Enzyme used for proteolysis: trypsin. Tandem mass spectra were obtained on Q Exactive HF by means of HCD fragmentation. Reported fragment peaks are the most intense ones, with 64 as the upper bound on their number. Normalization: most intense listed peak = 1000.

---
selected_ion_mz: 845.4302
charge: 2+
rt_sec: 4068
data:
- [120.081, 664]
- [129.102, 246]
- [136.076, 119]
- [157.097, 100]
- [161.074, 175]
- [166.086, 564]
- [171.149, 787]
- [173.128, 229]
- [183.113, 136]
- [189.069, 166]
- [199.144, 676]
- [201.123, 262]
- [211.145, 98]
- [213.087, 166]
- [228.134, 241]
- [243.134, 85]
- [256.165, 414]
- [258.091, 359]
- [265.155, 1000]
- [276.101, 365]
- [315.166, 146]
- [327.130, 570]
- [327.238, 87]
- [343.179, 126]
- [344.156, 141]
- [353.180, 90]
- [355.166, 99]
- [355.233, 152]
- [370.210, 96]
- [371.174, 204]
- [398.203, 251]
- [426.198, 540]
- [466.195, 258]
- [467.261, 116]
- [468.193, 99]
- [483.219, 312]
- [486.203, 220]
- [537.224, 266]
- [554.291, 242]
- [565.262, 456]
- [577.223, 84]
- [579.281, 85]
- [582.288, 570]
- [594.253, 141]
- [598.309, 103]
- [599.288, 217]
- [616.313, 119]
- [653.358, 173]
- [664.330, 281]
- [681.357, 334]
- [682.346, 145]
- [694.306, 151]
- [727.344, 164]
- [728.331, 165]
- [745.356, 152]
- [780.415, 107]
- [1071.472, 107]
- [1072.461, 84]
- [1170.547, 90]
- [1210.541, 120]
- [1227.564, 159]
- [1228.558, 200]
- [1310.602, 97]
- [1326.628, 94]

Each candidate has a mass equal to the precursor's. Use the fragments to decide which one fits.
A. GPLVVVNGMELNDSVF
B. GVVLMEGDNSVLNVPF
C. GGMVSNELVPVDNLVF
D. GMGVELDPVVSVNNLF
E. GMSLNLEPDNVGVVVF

E fits best.

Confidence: firm
Peaks accounted for: {"imm F": 120.081, "a(2)": 161.074, "y(1)": 166.086, "b(2)": 189.069, "internal-VGV": 256.165, "b(3)-H2O": 258.091, "y(2)": 265.155, "b(3)": 276.101, "internal-SLN": 315.166, "internal-PDN": 327.130, "internal-VGVV": 355.233, "internal-NVGV": 370.210, "b(4)-H2O": 371.174, "internal-PDNV": 426.198, "internal-PDNVG": 483.219, "b(5)-NH3": 486.203, "internal-PDNVGV": 582.288, "b(6)-NH3": 599.288, "b(6)": 616.313, "b(7)-H2O": 727.344, "b(7)-NH3": 728.331, "b(7)": 745.356, "b(10)": 1071.472, "b(11)": 1170.547, "b(12)-NH3": 1210.541, "b(12)": 1227.564, "b(12) iso1": 1228.558, "b(13)": 1326.628}